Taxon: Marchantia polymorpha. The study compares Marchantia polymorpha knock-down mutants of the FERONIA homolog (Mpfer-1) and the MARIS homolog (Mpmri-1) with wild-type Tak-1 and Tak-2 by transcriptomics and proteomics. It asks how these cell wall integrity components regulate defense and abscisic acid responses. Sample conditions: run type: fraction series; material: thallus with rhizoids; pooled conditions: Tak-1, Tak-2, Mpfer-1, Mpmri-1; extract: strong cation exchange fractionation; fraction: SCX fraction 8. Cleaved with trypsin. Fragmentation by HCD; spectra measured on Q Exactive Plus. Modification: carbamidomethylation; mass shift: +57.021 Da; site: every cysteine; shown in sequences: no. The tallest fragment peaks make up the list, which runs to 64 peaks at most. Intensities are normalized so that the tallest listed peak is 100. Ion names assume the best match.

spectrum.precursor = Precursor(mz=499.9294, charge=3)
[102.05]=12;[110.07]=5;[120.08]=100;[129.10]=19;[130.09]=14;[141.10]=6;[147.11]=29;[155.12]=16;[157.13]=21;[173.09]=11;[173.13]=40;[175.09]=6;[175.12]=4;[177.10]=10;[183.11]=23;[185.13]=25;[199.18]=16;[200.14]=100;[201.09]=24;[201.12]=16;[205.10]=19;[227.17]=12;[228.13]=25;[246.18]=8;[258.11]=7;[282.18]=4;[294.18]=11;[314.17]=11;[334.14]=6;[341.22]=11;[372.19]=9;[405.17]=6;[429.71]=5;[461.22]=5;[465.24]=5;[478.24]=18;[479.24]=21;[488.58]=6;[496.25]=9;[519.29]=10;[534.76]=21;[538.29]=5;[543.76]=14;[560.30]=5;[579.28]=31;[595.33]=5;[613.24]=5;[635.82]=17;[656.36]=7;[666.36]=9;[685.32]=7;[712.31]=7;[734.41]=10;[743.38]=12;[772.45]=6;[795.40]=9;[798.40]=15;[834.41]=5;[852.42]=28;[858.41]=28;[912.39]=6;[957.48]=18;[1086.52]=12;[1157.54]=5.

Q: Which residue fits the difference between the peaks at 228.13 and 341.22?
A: gap=113.09; residue=leucine or isoleucine (L/I); residue mass=113.08

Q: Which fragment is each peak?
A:
m/z 147.11: y1 +K
m/z 246.18: y2 +V
m/z 519.29: y4 +CI
m/z 656.36: y5 +H
m/z 743.38: y6 +S
m/z 372.19: y6(2+)
m/z 858.41: y7 +D
m/z 429.71: y7(2+)
m/z 957.48: y8 +V
m/z 479.24: y8(2+)
m/z 1086.52: y9 +E
m/z 543.76: y9(2+)
m/z 579.28: y10(2+) +A
m/z 635.82: y11(2+) +L
m/z 228.13: b2 +NL
m/z 341.22: b3 +L
m/z 129.10: y1-H2O
m/z 130.09: y1-NH3
m/z 534.76: y9-H2O(2+)
m/z 200.14: a2
m/z 157.13: internal-LA-CO
m/z 173.09: internal-AE-CO
m/z 185.13: internal-LA
m/z 199.18: internal-LL-CO
m/z 201.09: internal-AE
m/z 227.17: internal-LL
m/z 314.17: internal-LAE
m/z 102.05: imm. E
m/z 110.07: imm. H

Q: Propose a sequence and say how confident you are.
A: NLLAEVDSHCIVK
Confidence: 99%